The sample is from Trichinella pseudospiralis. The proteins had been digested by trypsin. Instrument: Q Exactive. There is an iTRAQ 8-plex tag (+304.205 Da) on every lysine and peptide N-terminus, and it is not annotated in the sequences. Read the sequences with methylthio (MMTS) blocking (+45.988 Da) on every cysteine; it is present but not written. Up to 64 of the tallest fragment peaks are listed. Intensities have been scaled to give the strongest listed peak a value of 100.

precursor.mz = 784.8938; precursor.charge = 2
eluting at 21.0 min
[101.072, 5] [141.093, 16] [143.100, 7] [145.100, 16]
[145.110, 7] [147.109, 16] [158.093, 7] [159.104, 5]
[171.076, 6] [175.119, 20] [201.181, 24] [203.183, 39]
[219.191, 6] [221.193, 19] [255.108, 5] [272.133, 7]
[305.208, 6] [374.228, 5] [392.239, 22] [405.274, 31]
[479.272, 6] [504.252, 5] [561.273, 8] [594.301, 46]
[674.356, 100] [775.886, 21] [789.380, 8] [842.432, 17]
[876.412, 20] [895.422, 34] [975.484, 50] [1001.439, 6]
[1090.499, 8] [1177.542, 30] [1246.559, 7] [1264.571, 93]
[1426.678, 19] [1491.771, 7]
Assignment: SSDVSDLGSQNR (very strong, 99%)
Formula: C55[13C]7H105N20[15N]O26 | Backbone bonds with an ion: 9 of 11 | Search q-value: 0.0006 | Measured neutral mass: 1567.773 Da | Order not shown by the fragments: S9-N11
Annotated peaks:
674.356  y6
975.484  y9
594.301  b3
895.422  b6
1177.542  y11
392.239  b1
775.886  precursor-H2O²⁺
876.412  y8
175.119  y1
561.273  y5
1090.499  y10
789.380  y7
272.133  y2-NH3
158.093  y1-NH3
479.272  b2
101.072  imm(Q)
504.252  y4